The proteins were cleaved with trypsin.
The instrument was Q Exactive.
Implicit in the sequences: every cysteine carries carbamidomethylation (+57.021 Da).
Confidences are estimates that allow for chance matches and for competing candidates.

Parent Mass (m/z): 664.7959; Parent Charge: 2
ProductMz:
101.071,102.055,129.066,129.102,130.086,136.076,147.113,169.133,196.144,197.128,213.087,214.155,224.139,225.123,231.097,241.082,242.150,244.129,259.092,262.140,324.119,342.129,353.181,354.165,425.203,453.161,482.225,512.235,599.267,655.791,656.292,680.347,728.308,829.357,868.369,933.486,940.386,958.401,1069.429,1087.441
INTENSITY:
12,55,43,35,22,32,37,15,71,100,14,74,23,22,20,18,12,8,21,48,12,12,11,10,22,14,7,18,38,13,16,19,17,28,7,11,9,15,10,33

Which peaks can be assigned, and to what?
* 147.113 = y(1) +K
* 262.140 = y(2) +D
* 425.203 = y(3) +Y
* 512.235 = y(4) +S
* 599.267 = y(5) +S
* 728.308 = y(6) +E
* 829.357 = y(7) +T
* 958.401 = y(8) +E
* 1087.441 = y(9) +E
* 242.150 = b(2) +QI
* 129.102 = y(1)-H2O
* 130.086 = y(1)-NH3
* 244.129 = y(2)-H2O
* 940.386 = y(8)-H2O
* 1069.429 = y(9)-H2O
* 224.139 = b(2)-H2O
* 225.123 = b(2)-NH3
* 353.181 = b(3)-H2O
* 354.165 = b(3)-NH3
* 482.225 = b(4)-H2O
* 101.071 = a(1)
* 214.155 = a(2)
* 655.791 = parent-H2O^2
* 213.087 = internal ET-H2O
* 231.097 = internal ET
* 241.082 = internal EE-H2O
* 259.092 = internal EE
* 453.161 = internal SSYD
* 102.055 = imm. E
* 136.076 = imm. Y
* 656.292 = parent-H2O^2 isotope

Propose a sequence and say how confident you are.
QIEETESSYDK (prob. 99%)

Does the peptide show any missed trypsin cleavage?
No missed cleavages.

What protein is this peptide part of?
Chaperonin GroEL (groEL, P22879), residues 350 to 360 (shared; other genes: 1).

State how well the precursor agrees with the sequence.
Compared with the calculated m/z (664.7963), the error amounts to -0.5 ppm.

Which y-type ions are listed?
y1, y2, y3, y4, y5, y6, y7, y8 and y9.